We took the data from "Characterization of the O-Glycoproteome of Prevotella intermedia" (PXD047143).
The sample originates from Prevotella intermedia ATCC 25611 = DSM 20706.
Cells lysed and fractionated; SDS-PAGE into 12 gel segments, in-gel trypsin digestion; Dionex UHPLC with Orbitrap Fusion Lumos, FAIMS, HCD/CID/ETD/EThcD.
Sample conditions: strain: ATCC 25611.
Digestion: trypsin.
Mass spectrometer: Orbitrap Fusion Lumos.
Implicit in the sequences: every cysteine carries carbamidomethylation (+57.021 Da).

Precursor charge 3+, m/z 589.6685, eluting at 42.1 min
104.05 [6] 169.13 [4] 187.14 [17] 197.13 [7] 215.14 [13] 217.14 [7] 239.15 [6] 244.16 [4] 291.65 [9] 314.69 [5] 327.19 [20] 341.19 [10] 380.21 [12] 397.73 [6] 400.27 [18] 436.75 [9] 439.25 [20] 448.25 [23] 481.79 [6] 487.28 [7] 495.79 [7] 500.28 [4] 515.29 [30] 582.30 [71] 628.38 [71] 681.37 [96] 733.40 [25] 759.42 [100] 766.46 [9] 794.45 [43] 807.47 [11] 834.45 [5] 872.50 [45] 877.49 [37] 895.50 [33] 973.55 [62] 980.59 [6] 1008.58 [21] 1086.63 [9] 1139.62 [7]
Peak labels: 244.16 y2, 400.27 y3, 515.29 y4, 628.38 y5, 314.69 y5^2+, 759.42 y6, 380.21 y6^2+, 872.50 y7, 436.75 y7^2+, 973.55 y8, 487.28 y8^2+, 1086.63 y9, 582.30 b5, 291.65 b5^2+, 681.37 b6, 341.19 b6^2+, 794.45 b7, 397.73 b7^2+, 895.50 b8, 448.25 b8^2+, 1008.58 b9, 1139.62 b10, 239.15 b2-NH3, 877.49 b8-H2O, 439.25 b8-H2O^2+, 495.79 b9-H2O^2+, 766.46 a7, 980.59 a9, 187.14 internal IT-CO, 197.13 internal IT-H2O, 215.14 internal IT, 104.05 Imm-M
Putative IDs: {"VRPNDVITLMLDRPK": "secure, 99%"}
PTMs: none
Formula: C77H135N23O22S
Monoisotopic mass: 1765.9873 Da
Precursor mass error: -2.0 ppm
Explained intensity: 91%
Bonds covered: 9 of 14
Order not fixed by the main ion series: V1-D5, P14-K15